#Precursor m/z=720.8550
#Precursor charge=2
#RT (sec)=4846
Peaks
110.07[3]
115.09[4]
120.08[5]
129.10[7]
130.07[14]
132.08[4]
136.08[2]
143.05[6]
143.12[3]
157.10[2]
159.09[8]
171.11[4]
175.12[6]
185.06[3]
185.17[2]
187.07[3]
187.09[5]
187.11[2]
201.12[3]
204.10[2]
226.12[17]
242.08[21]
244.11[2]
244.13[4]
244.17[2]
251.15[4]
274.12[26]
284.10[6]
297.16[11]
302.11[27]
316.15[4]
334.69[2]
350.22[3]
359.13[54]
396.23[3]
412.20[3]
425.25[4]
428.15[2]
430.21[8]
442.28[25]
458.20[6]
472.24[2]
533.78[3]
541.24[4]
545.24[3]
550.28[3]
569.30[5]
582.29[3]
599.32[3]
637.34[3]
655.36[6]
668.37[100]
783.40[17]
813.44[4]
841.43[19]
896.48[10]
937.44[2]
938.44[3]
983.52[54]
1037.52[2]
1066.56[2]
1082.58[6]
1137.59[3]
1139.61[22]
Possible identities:
* DWGVSLDPEPGLR 90%
Modified residues: none
Monoisotopic mass: 1439.7045 Da
Bonds covered: 8 of 12
Residues whose order the peaks leave open: D1-W2, P8-E9, P10-L12
Interpreted peaks: 129.10 is GV-CO internal, 143.12 is GL-CO internal, 157.10 is GV internal, 159.09 is immonium W, 171.11 is GL internal, 175.12 is y1, 187.11 is VS internal, 201.12 is SL internal, 226.12 is GVS-H2O internal, 244.11 is WG internal, 244.13 is GVS internal, 274.12 is a2, 284.10 is b2-H2O, 302.11 is b2, 316.15 is SLD internal, 334.69 is y6++, 359.13 is b3, 425.25 is y4-NH3, 430.21 is a4, 442.28 is y4, 458.20 is b4, 545.24 is b5, 668.37 is y6, 783.40 is y7, 896.48 is y8, 983.52 is y9, 1082.58 is y10, 1139.61 is y11

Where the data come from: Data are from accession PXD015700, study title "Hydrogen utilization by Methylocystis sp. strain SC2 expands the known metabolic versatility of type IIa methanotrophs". Sampled organism(s): Methylocystis hydrogenophila. Recorded for this sample: strain: SC2; material: cells. Cleaved with trypsin. Spectra were acquired on Q Exactive.